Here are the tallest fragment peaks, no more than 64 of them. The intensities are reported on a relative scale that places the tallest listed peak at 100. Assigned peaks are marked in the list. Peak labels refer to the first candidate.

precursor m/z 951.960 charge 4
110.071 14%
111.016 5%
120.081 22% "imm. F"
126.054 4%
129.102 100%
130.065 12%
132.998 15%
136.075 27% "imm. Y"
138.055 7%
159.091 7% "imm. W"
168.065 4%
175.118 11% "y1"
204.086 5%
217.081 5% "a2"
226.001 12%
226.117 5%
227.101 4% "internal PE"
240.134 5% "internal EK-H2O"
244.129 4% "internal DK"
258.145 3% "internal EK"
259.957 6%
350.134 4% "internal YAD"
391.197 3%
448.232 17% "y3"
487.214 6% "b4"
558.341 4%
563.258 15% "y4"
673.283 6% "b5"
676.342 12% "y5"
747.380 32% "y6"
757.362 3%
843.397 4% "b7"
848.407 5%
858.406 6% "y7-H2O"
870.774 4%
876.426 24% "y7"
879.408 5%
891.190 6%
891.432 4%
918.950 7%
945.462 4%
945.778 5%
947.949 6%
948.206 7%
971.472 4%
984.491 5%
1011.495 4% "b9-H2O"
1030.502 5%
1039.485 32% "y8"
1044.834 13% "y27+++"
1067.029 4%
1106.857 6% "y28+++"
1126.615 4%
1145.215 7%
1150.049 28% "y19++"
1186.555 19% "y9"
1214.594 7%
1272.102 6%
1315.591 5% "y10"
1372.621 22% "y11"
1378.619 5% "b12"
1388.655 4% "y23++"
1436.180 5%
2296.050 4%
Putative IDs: {"DEKNWGLSVYADKPETTKEQLGEFYEALDC(cam)LR": "98%"}
Elemental formula: C168H254N42O57S
Calculated mass: 3803.7989 Da
Matched intensity: 54%
Protein: Alpha-1-acid glycoprotein 1 (ORM1, P02763)
Position in protein: 136-167
Neutral mass: 3803.811 Da
Order not fixed by the main ion series: D1-N4, G6-L7, S8-V9, Y10-D12, P14-L21, C30-L31

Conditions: The sample was obtained from Homo sapiens. Conditions of this sample: material: urine; clinical group: healthy; extract: protein fraction (ultrafiltration retentate, digested); fraction: fraction 7-9; method: LC-MS/MS, Q Exactive. Fragmentation method: HCD.